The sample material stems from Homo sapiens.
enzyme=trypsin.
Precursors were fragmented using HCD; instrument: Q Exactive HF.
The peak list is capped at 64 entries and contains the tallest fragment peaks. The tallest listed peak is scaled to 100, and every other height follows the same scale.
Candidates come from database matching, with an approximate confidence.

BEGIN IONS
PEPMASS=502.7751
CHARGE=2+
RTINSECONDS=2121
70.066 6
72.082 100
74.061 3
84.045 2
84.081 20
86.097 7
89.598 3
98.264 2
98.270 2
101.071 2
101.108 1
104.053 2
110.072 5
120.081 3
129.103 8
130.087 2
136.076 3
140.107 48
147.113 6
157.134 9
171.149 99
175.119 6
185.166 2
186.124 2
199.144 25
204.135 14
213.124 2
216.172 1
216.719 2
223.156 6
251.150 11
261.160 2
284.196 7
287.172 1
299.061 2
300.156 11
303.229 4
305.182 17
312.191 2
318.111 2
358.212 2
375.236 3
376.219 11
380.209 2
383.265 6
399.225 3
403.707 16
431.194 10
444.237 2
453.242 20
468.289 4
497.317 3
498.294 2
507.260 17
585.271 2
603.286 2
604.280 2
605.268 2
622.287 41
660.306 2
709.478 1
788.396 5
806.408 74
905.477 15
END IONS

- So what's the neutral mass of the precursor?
  In daltons, 1003.536, from (m/z − 1.00728) × 2.

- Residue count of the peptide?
  Residues: 9.

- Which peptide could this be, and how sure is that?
  VVK[Propionyl]DMATGK (prob. 90%)

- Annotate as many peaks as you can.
  y1: 147.11
y2: 204.14
y3: 305.18
y4: 376.22
y5: 507.26
y6: 622.29
y7: 806.41
y7^2: 403.71
y8: 905.48
y8^2: 453.24
b2: 199.14
b3: 383.27
b4: 498.29
y1-H2O: 129.10
y1-NH3: 130.09
y2-H2O: 186.12
y3-H2O: 287.17
y4-H2O: 358.21
y6-H2O: 604.28
y7-H2O: 788.40
y8-H2O^2: 444.24
a2: 171.15
internal VK[Propionyl]: 284.20
internal K[Propionyl]D: 300.16
internal DMA: 318.11
internal VK[Propionyl]D: 399.23
internal K[Propionyl]DM: 431.19
imm(V): 72.08
imm(T): 74.06
imm(K-NH3): 84.08
imm(K): 101.11
imm(M): 104.05

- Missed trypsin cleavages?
  Zero.

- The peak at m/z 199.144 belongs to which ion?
  You are looking at b2 at m/z 199.144, which corresponds to the first 2 residues (VV), charge 1+.

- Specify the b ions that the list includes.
  b2, b3 and b4.